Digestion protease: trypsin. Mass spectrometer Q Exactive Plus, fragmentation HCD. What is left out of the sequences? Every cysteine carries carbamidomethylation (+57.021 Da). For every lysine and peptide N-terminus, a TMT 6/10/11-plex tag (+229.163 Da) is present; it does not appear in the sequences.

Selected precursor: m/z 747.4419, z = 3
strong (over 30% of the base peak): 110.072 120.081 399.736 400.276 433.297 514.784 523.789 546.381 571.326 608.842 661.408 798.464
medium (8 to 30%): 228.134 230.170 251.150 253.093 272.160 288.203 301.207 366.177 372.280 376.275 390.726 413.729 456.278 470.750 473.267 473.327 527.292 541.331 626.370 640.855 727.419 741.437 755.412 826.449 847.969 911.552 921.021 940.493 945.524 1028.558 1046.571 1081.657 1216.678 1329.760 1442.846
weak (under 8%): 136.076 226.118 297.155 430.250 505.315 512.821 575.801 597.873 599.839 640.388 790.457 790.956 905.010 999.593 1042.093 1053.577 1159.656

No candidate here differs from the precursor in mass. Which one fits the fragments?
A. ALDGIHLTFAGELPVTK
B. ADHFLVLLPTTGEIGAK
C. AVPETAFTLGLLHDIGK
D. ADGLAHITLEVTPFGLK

Choice C (AVPETAFTLGLLHDIGK). b and y ions with a match: 2 for A, 2 for B, 24 for C and 4 for D.

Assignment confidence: 99%
What each peak is: imm. H 110.07; imm. F 120.08; whole tag 230.17; LH internal 251.15; HD internal 253.09; TLG internal 272.16; b1 301.21; LHD internal 366.18; a2 372.28; y1 376.28; y5++ 399.74; b2 400.28; y2 433.30; y6++ 456.28; y7++ 512.82; y8++ 541.33; y3 546.38; y9++ 597.87; b4 626.37; y4 661.41; b5 727.42; prec-H2O+++ 741.44; b13++ 790.46; b13++ isotope 790.96; b14++ 847.97; y6 911.55; y15++ 921.02; b7 945.52; b8-H2O 1028.56; b8 1046.57; y8 1081.66; b9 1159.66; b10 1216.68; b11 1329.76; b12 1442.85